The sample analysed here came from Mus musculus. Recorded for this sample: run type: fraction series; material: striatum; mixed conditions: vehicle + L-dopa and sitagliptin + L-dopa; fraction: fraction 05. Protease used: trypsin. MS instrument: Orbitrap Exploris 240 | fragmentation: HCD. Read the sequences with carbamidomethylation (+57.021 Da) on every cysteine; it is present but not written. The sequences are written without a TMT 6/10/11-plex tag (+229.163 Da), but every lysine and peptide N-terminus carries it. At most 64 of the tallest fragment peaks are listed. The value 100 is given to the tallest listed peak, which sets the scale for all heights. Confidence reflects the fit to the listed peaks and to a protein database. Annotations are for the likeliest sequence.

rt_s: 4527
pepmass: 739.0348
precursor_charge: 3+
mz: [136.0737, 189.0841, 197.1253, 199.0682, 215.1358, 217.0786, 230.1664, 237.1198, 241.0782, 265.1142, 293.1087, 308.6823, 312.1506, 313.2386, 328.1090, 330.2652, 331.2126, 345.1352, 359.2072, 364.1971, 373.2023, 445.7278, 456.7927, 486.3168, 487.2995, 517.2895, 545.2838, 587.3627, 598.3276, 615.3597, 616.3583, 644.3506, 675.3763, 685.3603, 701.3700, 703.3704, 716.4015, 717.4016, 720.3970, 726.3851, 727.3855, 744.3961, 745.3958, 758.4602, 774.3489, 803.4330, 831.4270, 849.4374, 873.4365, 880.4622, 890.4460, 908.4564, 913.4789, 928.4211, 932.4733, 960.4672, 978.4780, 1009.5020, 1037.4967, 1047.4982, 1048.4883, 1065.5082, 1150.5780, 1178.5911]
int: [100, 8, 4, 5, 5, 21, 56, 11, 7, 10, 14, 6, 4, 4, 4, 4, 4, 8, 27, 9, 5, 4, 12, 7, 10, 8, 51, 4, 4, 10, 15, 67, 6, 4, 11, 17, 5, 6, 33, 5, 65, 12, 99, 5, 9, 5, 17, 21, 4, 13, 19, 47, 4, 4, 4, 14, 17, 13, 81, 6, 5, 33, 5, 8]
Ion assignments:
* 136.0737 = imm Y
* 217.0786 = y2-H2O
* 230.1664 = intact tag
* 237.1198 = int TY-CO
* 265.1142 = int TY
* 293.1087 = int YE
* 331.2126 = a1
* 345.1352 = y3-H2O
* 359.2072 = b1
* 486.3168 = int KQ
* 487.2995 = int EK
* 517.2895 = a2
* 545.2838 = b2
* 615.3597 = int EKQ
* 616.3583 = a3
* 644.3506 = b3
* 703.3704 = y4-NH3
* 717.4016 = a4
* 720.3970 = y4
* 727.3855 = b4-H2O
* 744.3961 = int EEKQ
* 745.3958 = b4
* 831.4270 = y5-H2O
* 849.4374 = y5
* 880.4622 = a5
* 890.4460 = b5-H2O
* 908.4564 = b5
* 960.4672 = y6-H2O
* 978.4780 = y6
* 1009.5020 = a6
* 1037.4967 = b6
* 1047.4982 = y7-H2O
* 1048.4883 = y7-NH3
* 1065.5082 = y7
* 1150.5780 = b7
* 1178.5911 = y8
Candidates:
* EWVTYEISEEKQES: very strong
Theoretical neutral mass: 2214.1098 Da | Bonds covered: 10 of 13 | Source protein: Thiosulfate sulfurtransferase/rhodanese-like domain-containing protein 3 (Tstd3, Q9D0B5) | Position in protein: 144-157 | Protein's organism: Mus musculus | Measured neutral mass: 2214.083 Da | Order taken from the database: K11-S14